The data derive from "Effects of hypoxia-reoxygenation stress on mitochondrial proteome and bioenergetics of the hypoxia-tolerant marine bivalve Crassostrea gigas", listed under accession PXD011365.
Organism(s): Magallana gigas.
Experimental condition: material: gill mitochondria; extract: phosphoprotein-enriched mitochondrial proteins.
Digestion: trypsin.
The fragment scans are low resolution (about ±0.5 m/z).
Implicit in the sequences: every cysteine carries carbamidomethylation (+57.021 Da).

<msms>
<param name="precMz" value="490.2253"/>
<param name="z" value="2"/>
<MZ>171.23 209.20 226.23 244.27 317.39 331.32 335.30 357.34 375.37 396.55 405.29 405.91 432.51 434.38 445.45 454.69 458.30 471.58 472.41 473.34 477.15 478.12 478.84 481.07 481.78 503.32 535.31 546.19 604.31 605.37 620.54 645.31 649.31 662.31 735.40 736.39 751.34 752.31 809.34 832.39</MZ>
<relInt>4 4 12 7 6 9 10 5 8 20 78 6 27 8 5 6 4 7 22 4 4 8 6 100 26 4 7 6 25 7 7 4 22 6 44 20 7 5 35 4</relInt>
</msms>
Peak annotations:
335.30	y2 +CR
434.38	y3 +V
535.31	y4 +T
649.31	y5 +N
809.34	y6 +C
405.29	y6^2
171.23	b2 +AV
331.32	b3 +C
546.19	b5 +NT
645.31	b6 +V
481.07	precursor-18^2
Possible sequences: {"AVCNTVCR": 0.99}
Modified residues: only the fixed ones
Calculated monoisotopic mass: 978.4375 Da
Mass error: -1.5 ppm
Intensity explained: 47%
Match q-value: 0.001
Organism: Magallana gigas